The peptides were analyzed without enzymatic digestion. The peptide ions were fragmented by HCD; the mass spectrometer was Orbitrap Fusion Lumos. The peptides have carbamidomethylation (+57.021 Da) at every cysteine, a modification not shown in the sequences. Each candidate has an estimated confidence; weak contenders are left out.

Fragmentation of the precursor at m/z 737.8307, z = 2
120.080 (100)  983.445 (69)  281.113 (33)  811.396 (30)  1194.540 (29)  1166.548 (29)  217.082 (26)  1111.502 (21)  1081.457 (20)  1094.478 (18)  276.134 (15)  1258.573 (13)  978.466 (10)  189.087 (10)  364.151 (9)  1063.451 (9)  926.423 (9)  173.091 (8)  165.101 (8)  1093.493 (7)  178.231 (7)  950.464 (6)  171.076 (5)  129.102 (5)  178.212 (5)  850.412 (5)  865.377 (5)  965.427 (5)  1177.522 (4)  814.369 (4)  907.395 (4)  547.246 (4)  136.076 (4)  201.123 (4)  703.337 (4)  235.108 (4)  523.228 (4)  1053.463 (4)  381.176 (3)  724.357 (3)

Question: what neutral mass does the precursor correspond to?
Taking the proton mass 1.00728 off the m/z and then multiplying by 2 gives 1473.647 Da.

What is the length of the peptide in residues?
It contains 13 residues.

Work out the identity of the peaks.
120.08 imm(F); 189.09 a2; 201.12 int. SI; 217.08 b2; 276.13 int. FQ; 281.11 y2; 364.15 b3; 547.25 y10-H2O++; 724.36 y6; 811.40 y7; 907.40 b8; 926.42 y8; 965.43 y9-H2O; 983.45 y9; 1053.46 a10; 1063.45 b10-H2O; 1081.46 b10; 1093.49 y10-H2O; 1094.48 y10-NH3; 1111.50 y10; 1166.55 a11; 1177.52 b11-NH3; 1194.54 b11; 1258.57 y11

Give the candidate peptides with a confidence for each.
TDFQGDSRSSIFD (very high)